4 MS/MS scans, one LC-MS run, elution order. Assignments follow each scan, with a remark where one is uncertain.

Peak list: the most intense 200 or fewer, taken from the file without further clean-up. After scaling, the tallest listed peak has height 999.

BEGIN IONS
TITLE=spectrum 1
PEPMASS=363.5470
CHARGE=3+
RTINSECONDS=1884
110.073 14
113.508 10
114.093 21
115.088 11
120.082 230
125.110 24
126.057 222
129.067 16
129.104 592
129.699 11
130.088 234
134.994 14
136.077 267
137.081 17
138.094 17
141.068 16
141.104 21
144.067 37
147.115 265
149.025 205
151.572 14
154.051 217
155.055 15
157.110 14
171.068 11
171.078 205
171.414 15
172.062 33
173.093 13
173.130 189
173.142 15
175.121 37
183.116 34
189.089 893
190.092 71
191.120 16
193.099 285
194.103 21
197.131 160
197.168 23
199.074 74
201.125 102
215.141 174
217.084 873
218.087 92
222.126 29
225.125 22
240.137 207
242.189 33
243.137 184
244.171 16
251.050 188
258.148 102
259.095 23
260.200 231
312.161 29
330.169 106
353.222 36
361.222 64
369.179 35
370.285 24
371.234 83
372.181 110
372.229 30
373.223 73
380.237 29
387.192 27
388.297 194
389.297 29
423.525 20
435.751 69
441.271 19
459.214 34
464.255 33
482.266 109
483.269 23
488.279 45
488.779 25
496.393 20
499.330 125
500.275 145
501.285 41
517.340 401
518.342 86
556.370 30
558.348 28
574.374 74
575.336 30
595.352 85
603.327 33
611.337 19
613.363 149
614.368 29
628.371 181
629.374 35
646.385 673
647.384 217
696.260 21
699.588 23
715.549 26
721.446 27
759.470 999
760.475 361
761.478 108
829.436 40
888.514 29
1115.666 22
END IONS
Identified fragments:
147.115 → y(1) +K
260.200 → y(2) +L
388.297 → y(3) +K
517.340 → y(4) +E
646.385 → y(5) +E
759.470 → y(6) +L
380.237 → y(6)++
888.514 → y(7) +E
488.279 → y(8)++ +S
201.125 → b(2) +LS
330.169 → b(3) +E
829.436 → b(7)
129.104 → y(1)-H2O
130.088 → y(1)-NH3
242.189 → y(2)-H2O
370.285 → y(3)-H2O
499.330 → y(4)-H2O
628.371 → y(5)-H2O
371.234 → y(6)-H2O++
435.751 → y(7)-H2O++
183.116 → b(2)-H2O
312.161 → b(3)-H2O
173.130 → a(2)
369.179 → internal EEK-H2O
372.181 → internal ELE
387.192 → internal EEK
459.214 → internal SELE
500.275 → internal LEEK
389.297 → y(3) M+1
488.779 → y(8)++ M+1
518.342 → y(4) M+1
629.374 → y(5)-H2O M+1
647.384 → y(5) M+1
760.475 → y(6) M+1
761.478 → y(6) M+2
Proposed peptides:
- LSELEEKLK (99%)

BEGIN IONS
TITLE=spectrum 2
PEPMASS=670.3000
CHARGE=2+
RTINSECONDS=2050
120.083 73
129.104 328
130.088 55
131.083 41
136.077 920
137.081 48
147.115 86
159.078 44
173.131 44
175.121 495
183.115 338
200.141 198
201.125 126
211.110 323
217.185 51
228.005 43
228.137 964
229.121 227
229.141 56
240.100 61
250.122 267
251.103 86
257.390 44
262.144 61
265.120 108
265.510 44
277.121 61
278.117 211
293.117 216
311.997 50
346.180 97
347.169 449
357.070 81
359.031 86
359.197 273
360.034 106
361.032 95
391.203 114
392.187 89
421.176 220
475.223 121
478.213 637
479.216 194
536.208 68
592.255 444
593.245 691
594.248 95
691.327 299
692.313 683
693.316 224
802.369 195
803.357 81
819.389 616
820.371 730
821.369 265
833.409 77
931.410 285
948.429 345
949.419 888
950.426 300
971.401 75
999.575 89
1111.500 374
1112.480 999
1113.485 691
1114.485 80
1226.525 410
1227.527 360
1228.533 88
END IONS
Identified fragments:
175.121 → y(1) +R
347.169 → y(3) +GD
478.213 → y(4) +M
593.245 → y(5) +N[Deamidated]
692.313 → y(6) +V
820.371 → y(7) +Q
949.419 → y(8) +E
1112.480 → y(9) +Y
1226.525 → y(10) +N
228.137 → b(2) +IN
391.203 → b(3) +Y
802.369 → y(7)-H2O
931.410 → y(8)-H2O
211.110 → b(2)-NH3
200.141 → a(2)
250.122 → internal NY-CO
265.120 → internal YE-CO
278.117 → internal NY
293.117 → internal YE
421.176 → internal YEQ
136.077 → Y immonium
137.081 → Y immonium M+1
229.141 → b(2) M+1
479.216 → y(4) M+1
594.248 → y(5) M+1
693.316 → y(6) M+1
821.369 → y(7) M+1
950.426 → y(8) M+1
1113.485 → y(9) M+1
1114.485 → y(9) M+2
1227.527 → y(10) M+1
1228.533 → y(10) M+2
Proposed peptides:
- INYEQVN[Deamidated]MGDR (60%)
- INYEQ[Deamidated]VNMGDR (25%)
- other (15%)

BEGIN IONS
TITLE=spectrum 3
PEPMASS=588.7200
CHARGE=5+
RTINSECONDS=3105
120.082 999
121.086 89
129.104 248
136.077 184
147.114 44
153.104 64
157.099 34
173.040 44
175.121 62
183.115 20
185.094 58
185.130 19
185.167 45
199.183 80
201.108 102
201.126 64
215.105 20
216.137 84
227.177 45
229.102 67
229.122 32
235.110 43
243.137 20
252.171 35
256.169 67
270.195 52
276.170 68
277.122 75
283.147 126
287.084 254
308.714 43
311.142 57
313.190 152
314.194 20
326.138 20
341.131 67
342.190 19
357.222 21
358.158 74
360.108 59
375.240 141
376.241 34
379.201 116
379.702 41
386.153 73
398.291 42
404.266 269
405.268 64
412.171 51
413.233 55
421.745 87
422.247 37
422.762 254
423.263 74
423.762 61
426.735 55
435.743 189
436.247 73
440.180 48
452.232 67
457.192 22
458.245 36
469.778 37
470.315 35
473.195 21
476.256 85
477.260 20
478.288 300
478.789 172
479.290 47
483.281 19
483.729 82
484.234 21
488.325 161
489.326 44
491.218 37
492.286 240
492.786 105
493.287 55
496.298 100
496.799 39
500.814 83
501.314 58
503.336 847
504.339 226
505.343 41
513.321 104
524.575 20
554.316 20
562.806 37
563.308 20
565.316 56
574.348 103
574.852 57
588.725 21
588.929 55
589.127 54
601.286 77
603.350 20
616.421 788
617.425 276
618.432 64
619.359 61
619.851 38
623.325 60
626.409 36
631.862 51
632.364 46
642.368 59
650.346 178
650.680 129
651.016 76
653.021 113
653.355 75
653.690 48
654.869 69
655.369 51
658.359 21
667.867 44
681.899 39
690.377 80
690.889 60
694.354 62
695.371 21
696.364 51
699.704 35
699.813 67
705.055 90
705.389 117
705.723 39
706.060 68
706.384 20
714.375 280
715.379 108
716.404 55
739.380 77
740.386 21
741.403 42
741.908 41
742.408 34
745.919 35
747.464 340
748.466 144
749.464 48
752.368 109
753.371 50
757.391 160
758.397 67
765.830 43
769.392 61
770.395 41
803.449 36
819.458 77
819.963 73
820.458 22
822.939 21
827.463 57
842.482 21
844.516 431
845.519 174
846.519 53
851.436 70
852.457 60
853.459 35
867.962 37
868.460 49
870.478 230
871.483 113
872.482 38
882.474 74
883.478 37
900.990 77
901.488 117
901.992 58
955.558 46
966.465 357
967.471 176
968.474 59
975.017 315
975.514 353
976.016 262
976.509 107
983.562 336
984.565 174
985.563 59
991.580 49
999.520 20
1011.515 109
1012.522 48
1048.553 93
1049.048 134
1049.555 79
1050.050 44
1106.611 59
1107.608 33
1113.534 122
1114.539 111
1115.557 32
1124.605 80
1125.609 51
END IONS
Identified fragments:
147.114 → y(1) +K
404.266 → y(3) +TR
503.336 → y(4) +V
252.171 → y(4)++
616.421 → y(5) +I
308.714 → y(5)++
747.464 → y(6) +M
844.516 → y(7) +P
422.762 → y(7)++
991.580 → y(8) +F
496.298 → y(8)++
1106.611 → y(9) +D
603.350 → y(10)++ +V
667.867 → y(11)++ +E
741.403 → y(12)++ +F
822.939 → y(13)++ +Y
653.021 → y(16)+++ +PSK
270.195 → b(2) +RL
398.291 → b(3) +K
513.321 → b(4) +D
642.368 → b(5) +E
757.391 → b(6) +D
379.201 → b(6)++
870.478 → b(7) +L
435.743 → b(7)++
983.562 → b(8) +L
492.286 → b(8)++
803.449 → b(13)++
867.962 → b(14)++ +E
975.017 → b(16)++ +VD
650.346 → b(16)+++
1048.553 → b(17)++ +F
129.104 → y(1)-H2O
739.380 → b(6)-H2O
426.735 → b(7)-H2O++
483.281 → b(8)-H2O++
842.482 → a(7)
588.725 → p^5
157.099 → internal PS-CO
183.115 → internal VT-H2O
185.094 → internal PS
199.183 → internal LL-CO
201.108 → internal PM-CO
201.126 → internal VT
215.105 → internal VD
216.137 → internal SK
227.177 → internal LL
229.102 → internal PM
229.122 → internal DL
277.122 → internal FE
283.147 → internal YF-CO
311.142 → internal YF
313.190 → internal PSK
342.190 → internal PMI
360.108 → internal DED
470.315 → internal IVTR
473.195 → internal DEDL
476.256 → internal PSKY
491.218 → internal FEVD
623.325 → internal PSKYF
752.368 → internal PSKYFE
120.082 → F immonium
136.077 → Y immonium
121.086 → F immonium M+1
314.194 → internal PSK M+1
379.702 → b(6)++ M+1
405.268 → y(3) M+1
423.263 → y(7)++ M+1
423.762 → y(7)++ M+2
436.247 → b(7)++ M+1
477.260 → internal PSKY M+1
492.786 → b(8)++ M+1
493.287 → b(8)++ M+2
496.799 → y(8)++ M+1
504.339 → y(4) M+1
505.343 → y(4) M+2
588.929 → p^5 M+1
589.127 → p^5 M+2
617.425 → y(5) M+1
618.432 → y(5) M+2
650.680 → b(16)+++ M+1
651.016 → b(16)+++ M+2
653.355 → y(16)+++ M+1
653.690 → y(16)+++ M+2
740.386 → b(6)-H2O M+1
741.908 → y(12)++ M+1
742.408 → y(12)++ M+2
748.466 → y(6) M+1
749.464 → y(6) M+2
753.371 → internal PSKYFE M+1
758.397 → b(6) M+1
845.519 → y(7) M+1
846.519 → y(7) M+2
868.460 → b(14)++ M+1
871.483 → b(7) M+1
872.482 → b(7) M+2
975.514 → b(16)++ M+1
976.016 → b(16)++ M+2
984.565 → b(8) M+1
985.563 → b(8) M+2
1049.048 → b(17)++ M+1
1049.555 → b(17)++ M+2
1050.050 → b(17)++ M+3
1107.608 → y(9) M+1
Proposed peptides:
- RLKDEDLLPSKYFEVDFPMIVTRK (90%)

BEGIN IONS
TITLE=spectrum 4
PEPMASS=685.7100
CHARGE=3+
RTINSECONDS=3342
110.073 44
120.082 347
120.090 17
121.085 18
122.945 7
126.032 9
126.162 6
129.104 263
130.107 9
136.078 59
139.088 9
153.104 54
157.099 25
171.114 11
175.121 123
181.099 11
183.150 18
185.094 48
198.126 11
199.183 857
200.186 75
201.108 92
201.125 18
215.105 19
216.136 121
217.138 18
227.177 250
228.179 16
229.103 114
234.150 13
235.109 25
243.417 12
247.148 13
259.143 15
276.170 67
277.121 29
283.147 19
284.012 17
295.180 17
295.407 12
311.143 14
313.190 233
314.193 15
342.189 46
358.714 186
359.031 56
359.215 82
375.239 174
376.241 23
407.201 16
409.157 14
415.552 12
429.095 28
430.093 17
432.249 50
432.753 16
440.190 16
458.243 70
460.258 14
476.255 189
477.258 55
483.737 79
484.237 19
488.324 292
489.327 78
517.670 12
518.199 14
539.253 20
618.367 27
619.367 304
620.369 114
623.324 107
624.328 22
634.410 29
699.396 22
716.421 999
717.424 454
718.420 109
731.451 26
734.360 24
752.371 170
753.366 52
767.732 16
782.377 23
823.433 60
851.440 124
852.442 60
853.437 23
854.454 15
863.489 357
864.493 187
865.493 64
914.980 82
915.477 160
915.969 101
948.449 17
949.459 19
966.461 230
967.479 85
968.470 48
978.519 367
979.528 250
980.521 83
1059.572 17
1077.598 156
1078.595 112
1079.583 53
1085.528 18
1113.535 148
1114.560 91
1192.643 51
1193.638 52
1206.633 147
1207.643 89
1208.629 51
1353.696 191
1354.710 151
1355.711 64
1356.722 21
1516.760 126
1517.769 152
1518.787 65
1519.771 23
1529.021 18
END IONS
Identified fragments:
175.121 → y(1) +R
276.170 → y(2) +T
375.239 → y(3) +V
488.324 → y(4) +I
619.367 → y(5) +M
716.421 → y(6) +P
358.714 → y(6)++
863.489 → y(7) +F
432.249 → y(7)++
978.519 → y(8) +D
1206.633 → y(10) +EV
1353.696 → y(11) +F
1516.760 → y(12) +Y
914.980 → y(15)++ +PSK
227.177 → b(2) +LL
1192.643 → b(10)
259.143 → y(2)-NH3
699.396 → y(6)-NH3
1059.572 → y(9)-H2O
199.183 → a(2)
157.099 → internal PS-CO
185.094 → internal PS
198.126 → internal SK-H2O
201.108 → internal PM-CO
201.125 → internal VT
215.105 → internal VD
216.136 → internal SK
229.103 → internal PM
277.121 → internal FE
283.147 → internal YF-CO
295.180 → internal PSK-H2O
311.143 → internal YF
313.190 → internal PSK
342.189 → internal PMI
440.190 → internal YFE
476.255 → internal PSKY
539.253 → internal YFEV
623.324 → internal PSKYF
752.371 → internal PSKYFE
120.082 → F immonium
136.078 → Y immonium
121.085 → F immonium M+1
200.186 → a(2) M+1
217.138 → internal SK M+1
228.179 → b(2) M+1
314.193 → internal PSK M+1
359.215 → y(6)++ M+1
376.241 → y(3) M+1
432.753 → y(7)++ M+1
477.258 → internal PSKY M+1
489.327 → y(4) M+1
620.369 → y(5) M+1
624.328 → internal PSKYF M+1
717.424 → y(6) M+1
864.493 → y(7) M+1
865.493 → y(7) M+2
915.477 → y(15)++ M+1
979.528 → y(8) M+1
1193.638 → b(10) M+1
1207.643 → y(10) M+1
1354.710 → y(11) M+1
1355.711 → y(11) M+2
1356.722 → y(11) M+3
1517.769 → y(12) M+1
Proposed peptides:
- LLPSKYFEVDFPMIVTR (99%)

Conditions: This sample is of Homo sapiens origin. Fragmentation used: HCD.